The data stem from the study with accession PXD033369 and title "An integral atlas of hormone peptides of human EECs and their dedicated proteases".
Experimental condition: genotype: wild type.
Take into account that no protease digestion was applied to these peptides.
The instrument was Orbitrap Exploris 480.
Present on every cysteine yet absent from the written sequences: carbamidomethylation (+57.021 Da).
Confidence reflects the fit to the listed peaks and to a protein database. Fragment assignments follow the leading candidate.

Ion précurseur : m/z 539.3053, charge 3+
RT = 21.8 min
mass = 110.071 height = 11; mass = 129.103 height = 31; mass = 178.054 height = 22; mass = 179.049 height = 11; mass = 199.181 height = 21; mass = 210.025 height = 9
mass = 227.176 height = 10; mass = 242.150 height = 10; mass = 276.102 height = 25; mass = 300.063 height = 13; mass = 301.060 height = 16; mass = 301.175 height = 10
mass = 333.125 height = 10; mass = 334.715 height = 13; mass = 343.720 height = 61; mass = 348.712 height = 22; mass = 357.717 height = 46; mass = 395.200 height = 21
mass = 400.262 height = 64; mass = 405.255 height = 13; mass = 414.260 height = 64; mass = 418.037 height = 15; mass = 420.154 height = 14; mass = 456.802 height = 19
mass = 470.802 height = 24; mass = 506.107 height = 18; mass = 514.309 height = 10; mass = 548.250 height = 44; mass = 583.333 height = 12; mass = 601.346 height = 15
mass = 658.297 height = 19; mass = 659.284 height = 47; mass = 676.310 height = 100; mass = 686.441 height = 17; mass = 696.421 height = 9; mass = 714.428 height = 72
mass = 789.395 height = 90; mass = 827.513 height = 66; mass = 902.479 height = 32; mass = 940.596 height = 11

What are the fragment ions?
179.049 y1; 199.181 int IL-CO; 227.176 int IL; 242.150 int IQ; 276.102 y2; 301.175 b5^2; 333.125 y3; 348.712 b6-H2O^2; 357.717 b6^2; 395.200 y7^2; 405.255 b7-H2O^2; 414.260 b7^2; 420.154 y4; 470.802 b8^2; 514.309 b4; 548.250 y5; 583.333 b5-H2O; 601.346 b5; 658.297 y6-H2O; 659.284 y6-NH3; 676.310 y6; 696.421 b6-H2O; 714.428 b6; 789.395 y7; 827.513 b7; 902.479 y8; 940.596 b8

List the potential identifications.
KRQTSILIQKSGPC [high]